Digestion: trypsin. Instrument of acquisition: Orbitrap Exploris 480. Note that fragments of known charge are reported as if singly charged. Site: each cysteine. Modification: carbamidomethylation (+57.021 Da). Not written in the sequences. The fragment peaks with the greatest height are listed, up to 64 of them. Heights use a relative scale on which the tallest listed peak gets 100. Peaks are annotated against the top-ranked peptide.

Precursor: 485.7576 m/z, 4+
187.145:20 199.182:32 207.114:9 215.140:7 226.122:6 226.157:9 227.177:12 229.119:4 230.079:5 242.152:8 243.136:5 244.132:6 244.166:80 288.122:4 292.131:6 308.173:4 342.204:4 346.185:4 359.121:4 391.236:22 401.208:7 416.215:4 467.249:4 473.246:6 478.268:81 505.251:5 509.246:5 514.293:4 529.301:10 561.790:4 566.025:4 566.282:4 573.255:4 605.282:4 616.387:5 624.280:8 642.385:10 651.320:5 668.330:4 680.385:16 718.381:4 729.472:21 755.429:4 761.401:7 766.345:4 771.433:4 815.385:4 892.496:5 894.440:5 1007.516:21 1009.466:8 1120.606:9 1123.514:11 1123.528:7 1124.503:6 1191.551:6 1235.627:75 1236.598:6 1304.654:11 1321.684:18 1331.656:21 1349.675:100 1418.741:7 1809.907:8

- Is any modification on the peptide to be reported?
  Yes, list deamidation on N5.

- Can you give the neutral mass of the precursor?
  1939.001 Da, calculated as (m/z − 1.00728) × 4.

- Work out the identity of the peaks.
  a2: 199.182
y2-H2O: 226.157
b2: 227.177
int ID: 229.119
int DN: 230.079
int DK: 244.132
y2: 244.166
int GIH: 308.173
b3: 342.204
y3: 391.236
y8²⁺: 467.249
y4: 478.268
b15³⁺: 566.282
b7: 755.429
b8: 892.496
b9: 1007.516
b10: 1120.606
b11: 1235.627
a12: 1321.684
b12-H2O: 1331.656
b12: 1349.675
y16-NH3: 1809.907

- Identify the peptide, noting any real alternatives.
  IIDKN(+0.98)GIHDLDNISFPK
Posterior probability: 95%

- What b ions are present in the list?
  b2, b3, b7, b8, b9, b10, b11, b12 and b15.

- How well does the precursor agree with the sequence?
  Expected m/z 485.7585; deviation -2.0 ppm.

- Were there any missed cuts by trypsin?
  After K4; 1 in total.

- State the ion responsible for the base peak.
  For m/z 1349.675, the assignment is b12: the first 12 residues (IIDKNGIHDLDN), charge 1+.